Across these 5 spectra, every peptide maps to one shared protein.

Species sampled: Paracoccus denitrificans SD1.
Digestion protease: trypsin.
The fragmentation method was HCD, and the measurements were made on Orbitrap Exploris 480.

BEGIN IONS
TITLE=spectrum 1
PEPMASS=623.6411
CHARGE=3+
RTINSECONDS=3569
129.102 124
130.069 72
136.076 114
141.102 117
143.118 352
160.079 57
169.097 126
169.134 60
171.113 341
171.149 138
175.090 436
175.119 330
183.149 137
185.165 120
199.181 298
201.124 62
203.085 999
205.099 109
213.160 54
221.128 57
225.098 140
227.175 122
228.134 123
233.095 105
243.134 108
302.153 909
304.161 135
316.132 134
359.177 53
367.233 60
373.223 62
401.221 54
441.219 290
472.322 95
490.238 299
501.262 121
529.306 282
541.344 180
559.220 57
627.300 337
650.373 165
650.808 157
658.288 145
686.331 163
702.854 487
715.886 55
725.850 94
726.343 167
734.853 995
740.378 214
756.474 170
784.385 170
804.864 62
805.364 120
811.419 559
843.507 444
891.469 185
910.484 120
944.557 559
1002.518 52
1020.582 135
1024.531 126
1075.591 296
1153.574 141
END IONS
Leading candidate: MAVVPAM[+15.9949]ENVALWHER
Chance of being right: 99%
Peak labels:
ion	m/z
int PA-CO	141.102
int PA	169.097
a2	175.090
y1	175.119
b2	203.085
b3	302.153
y2	304.161
int PAM[+15.9949]	316.132
int AVVP	367.233
b4	401.221
y3	441.219
int PAM[+15.9949]EN	559.220
y4	627.300
y10(2+)	650.808
int PAM[+15.9949]ENV	658.288
y11(2+)	686.331
y12-CH4SO(2+)	702.854
y12-H2O(2+)	725.850
y12-NH3(2+)	726.343
y12(2+)	734.853
y5	740.378
y13(2+)	784.385
y6	811.419
y7	910.484
y8	1024.531
y9	1153.574
Another precursor seems to contribute: AVMTSGNLAILR (2+), giving b2 171.113, y4 472.322, y7 756.474, y8 843.507, y9 944.557, y10 1075.591

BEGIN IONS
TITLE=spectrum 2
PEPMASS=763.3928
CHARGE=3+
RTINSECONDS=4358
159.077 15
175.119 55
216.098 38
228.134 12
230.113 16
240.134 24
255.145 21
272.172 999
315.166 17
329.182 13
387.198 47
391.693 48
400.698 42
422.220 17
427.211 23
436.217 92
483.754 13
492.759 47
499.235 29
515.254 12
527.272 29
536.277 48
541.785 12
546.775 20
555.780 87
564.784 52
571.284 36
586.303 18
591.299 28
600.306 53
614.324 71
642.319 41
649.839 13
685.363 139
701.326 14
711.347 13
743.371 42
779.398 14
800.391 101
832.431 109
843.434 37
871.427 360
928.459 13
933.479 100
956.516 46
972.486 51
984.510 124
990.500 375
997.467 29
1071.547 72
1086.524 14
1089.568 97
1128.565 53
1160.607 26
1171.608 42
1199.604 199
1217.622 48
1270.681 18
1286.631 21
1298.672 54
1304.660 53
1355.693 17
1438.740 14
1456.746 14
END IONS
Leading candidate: ARDEVATGAISGAVGTFANIDPR
Chance of being right: 99%
Peak labels:
ion	m/z
int TG	159.077
y1	175.119
int SGA	216.098
int NI	228.134
int ATG	230.113
y2-NH3	255.145
y2	272.172
int SGAV	315.166
int VATG	329.182
y3	387.198
b8-H2O(2+)	391.693
b8(2+)	400.698
b9-H2O(2+)	427.211
b9(2+)	436.217
b10-H2O(2+)	483.754
b10(2+)	492.759
b11-H2O(2+)	527.272
b11(2+)	536.277
b12-H2O(2+)	555.780
b12(2+)	564.784
b5	571.284
b13-H2O(2+)	591.299
b13(2+)	600.306
y5	614.324
b6	642.319
b14(2+)	649.839
y6	685.363
b7	743.371
b8	800.391
y7	832.431
a9	843.434
b9	871.427
y8	933.479
a10	956.516
y9-H2O	972.486
b10	984.510
y9	990.500
b11	1071.547
y10	1089.568
b12	1128.565
y11	1160.607
a13	1171.608
b13	1199.604
y12	1217.622
a14	1270.681
b14	1298.672
y13	1304.660
b15	1355.693
b16-H2O	1438.740
b16	1456.746

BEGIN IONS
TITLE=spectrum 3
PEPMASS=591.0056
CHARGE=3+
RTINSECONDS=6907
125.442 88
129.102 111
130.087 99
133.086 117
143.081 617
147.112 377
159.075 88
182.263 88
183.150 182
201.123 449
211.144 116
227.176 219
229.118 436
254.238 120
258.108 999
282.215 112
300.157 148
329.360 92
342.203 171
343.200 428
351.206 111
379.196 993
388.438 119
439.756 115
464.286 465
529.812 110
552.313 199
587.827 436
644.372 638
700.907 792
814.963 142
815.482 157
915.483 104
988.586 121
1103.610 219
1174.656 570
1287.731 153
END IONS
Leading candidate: AADILLADMDKVLAALK
Chance of being right: 99%
Peak labels:
ion	m/z
y1-H2O	129.102
y1-NH3	130.087
b2	143.081
y1	147.112
int DI-CO	201.123
int IL	227.176
int DI	229.118
b3	258.108
int ADI	300.157
int DIL	342.203
int DKV	343.200
y10(2+)	552.313
y11(2+)	587.827
y12(2+)	644.372
y13(2+)	700.907
y15(2+)	814.963
y9	988.586
y10	1103.610
y11	1174.656
y12	1287.731

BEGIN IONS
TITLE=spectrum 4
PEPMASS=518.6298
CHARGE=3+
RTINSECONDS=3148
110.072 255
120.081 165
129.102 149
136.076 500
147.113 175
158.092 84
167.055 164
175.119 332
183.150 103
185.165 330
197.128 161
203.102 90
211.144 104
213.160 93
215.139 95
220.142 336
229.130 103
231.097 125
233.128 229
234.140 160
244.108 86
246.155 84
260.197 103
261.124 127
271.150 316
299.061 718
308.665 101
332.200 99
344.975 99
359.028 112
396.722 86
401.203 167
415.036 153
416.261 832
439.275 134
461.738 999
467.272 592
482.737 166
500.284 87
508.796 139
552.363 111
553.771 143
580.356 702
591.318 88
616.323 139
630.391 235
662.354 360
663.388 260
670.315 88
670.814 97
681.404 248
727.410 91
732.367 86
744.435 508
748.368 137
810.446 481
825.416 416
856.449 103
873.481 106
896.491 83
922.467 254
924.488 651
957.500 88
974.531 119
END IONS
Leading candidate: RNPVLTENLTGLAR
Chance of being right: 99%
Peak labels:
ion	m/z
y1-NH3	158.092
y1	175.119
int VL-CO	185.165
int PV	197.128
int TE-CO	203.102
int VL	213.160
int LT	215.139
y2-NH3	229.130
int TE	231.097
b4(2+)	234.140
y2	246.155
b2	271.150
b6-H2O(2+)	332.200
b7-H2O(2+)	396.722
y4	416.261
a4	439.275
b4	467.272
y5-NH3	500.284
a5	552.363
b5	580.356
y6	630.391
b6-H2O	663.388
b6	681.404
y7-NH3	727.410
y7	744.435
b7	810.446
y8-NH3	856.449
y8	873.481
a8	896.491
b8	924.488
y9-NH3	957.500
y9	974.531
Another precursor seems to contribute: IPYAEAMLK (2+), giving y1 147.113, b2 211.144, y2 260.197, y5 591.318, y6 662.354, y7 825.416, y8 922.467

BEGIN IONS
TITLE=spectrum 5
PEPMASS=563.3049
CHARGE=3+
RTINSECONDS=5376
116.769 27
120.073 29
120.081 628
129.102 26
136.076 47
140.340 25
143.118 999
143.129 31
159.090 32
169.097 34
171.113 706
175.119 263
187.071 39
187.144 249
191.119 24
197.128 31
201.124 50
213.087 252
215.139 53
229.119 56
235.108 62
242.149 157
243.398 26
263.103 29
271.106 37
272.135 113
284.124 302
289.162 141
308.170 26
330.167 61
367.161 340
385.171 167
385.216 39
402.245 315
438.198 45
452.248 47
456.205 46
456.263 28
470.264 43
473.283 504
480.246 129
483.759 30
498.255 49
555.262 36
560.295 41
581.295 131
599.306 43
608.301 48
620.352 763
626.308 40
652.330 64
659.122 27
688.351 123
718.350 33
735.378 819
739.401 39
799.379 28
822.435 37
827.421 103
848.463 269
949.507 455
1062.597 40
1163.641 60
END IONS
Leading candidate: GIAPDATITLDFALNR
Chance of being right: 99%
Peak labels:
ion	m/z
F immonium	120.081
a2	143.118
int AP	169.097
b2	171.113
y1	175.119
int DA	187.071
int TI-CO	187.144
int TI-H2O	197.128
int LD-CO	201.124
int PD	213.087
int TI	215.139
int LD	229.119
int DF-CO	235.108
b3	242.149
int DF	263.103
y2-NH3	272.135
int APD	284.124
y2	289.162
int TLD	330.167
int PDAT	385.171
y3-NH3	385.216
y3	402.245
y4	473.283
int PDATI	498.255
int PDATIT	599.306
b7-H2O	608.301
y5	620.352
b7	626.308
y6-NH3	718.350
y6	735.378
b8	739.401
b9-H2O	822.435
y7	848.463
y8	949.507
y9	1062.597
y10	1163.641

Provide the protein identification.
Adenylosuccinate lyase (Pden_4463, A1BAI3).

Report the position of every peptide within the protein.
AADILLADMDKVLAALK (112-128), ARDEVATGAISGAVGTFANIDPR (174-196), RNPVLTENLTGLAR (272-285), MAVVPAMENVALWHER (289-304), GIAPDATITLDFALNR (314-329).

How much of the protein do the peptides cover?
They cover 20% of the protein, 86 of its 438 residues.